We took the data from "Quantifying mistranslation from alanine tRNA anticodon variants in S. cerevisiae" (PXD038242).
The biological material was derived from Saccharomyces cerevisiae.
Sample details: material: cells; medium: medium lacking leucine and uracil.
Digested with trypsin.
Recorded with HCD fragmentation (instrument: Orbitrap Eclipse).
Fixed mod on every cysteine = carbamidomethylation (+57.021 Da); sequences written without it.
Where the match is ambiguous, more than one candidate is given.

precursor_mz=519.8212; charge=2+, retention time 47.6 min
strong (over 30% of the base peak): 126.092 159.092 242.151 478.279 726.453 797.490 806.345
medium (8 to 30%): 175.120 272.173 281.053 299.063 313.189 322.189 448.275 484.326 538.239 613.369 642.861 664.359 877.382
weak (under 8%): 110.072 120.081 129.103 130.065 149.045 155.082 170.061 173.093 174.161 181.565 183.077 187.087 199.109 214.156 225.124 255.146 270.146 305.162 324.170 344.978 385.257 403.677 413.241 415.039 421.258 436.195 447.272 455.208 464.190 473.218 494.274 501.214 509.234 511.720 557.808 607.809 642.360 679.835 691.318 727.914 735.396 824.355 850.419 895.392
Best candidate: AK[Acetyl]ALEVIPR (firm, 99%)
Mods: acetylation on K2 | Mass error: +4.3 ppm | Backbone bonds with an ion: 7 of 8 | Species: Saccharomyces cerevisiae | Measured neutral mass: 1037.628 Da
Peak labels: imm(K(ac)-NH3) at 126.092; y1 at 175.120; a2 at 214.156; b2-NH3 at 225.124; b2 at 242.151; y2-NH3 at 255.146; y2 at 272.173; b3 at 313.189; y3 at 385.257; internal ALEV at 413.241; y4 at 484.326; y5 at 613.369; y6 at 726.453; y7 at 797.490